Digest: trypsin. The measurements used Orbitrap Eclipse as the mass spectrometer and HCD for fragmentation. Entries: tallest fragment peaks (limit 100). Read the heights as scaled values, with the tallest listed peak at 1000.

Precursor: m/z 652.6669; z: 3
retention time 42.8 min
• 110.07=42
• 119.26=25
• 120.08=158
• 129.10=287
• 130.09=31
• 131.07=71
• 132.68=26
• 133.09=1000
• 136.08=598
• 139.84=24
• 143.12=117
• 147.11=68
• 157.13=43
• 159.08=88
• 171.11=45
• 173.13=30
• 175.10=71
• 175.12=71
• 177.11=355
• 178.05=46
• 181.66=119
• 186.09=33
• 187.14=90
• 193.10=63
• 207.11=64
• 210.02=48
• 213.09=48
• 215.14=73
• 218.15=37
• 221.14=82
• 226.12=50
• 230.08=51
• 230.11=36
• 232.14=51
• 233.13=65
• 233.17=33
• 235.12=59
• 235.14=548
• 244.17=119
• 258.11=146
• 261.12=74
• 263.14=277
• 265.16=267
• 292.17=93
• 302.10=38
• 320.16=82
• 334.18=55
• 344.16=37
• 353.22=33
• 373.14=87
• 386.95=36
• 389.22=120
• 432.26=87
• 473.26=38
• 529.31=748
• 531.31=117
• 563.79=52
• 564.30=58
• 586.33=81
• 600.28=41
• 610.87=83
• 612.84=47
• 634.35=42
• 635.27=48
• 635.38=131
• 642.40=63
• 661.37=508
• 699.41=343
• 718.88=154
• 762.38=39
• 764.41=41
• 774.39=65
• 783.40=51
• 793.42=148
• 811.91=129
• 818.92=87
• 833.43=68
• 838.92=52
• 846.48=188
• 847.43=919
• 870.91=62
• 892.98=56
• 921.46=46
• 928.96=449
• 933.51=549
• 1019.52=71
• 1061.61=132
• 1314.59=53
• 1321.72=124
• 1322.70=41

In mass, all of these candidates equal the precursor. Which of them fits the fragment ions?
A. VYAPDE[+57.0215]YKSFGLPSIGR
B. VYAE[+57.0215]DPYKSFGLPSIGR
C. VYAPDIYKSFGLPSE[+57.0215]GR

B.

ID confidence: strong
Assigned peaks:
- 120.08: immonium F
- 136.08: immonium Y
- 143.12: GL-CO internal
- 171.11: GL internal
- 175.12: y1
- 213.09: DP internal
- 230.11: AE[+57.0215]-CO internal
- 232.14: y2
- 233.13: PY-CO internal
- 235.14: a2
- 258.11: AE[+57.0215] internal
- 261.12: PY internal
- 263.14: b2
- 265.16: y5 2+
- 292.17: YK internal
- 302.10: E[+57.0215]D internal
- 334.18: b3
- 373.14: AE[+57.0215]D internal
- 389.22: PYK internal
- 432.26: y4
- 529.31: y5
- 531.31: y10 2+
- 612.84: y11 2+
- 635.27: b5
- 642.40: y6
- 661.37: y12 2+
- 699.41: y7
- 718.88: y13 2+
- 811.91: y14 2+
- 838.92: y15-NH3 2+
- 846.48: y8
- 847.43: y15 2+
- 928.96: y16 2+
- 933.51: y9
- 1061.61: y10
- 1314.59: b11
- 1321.72: y12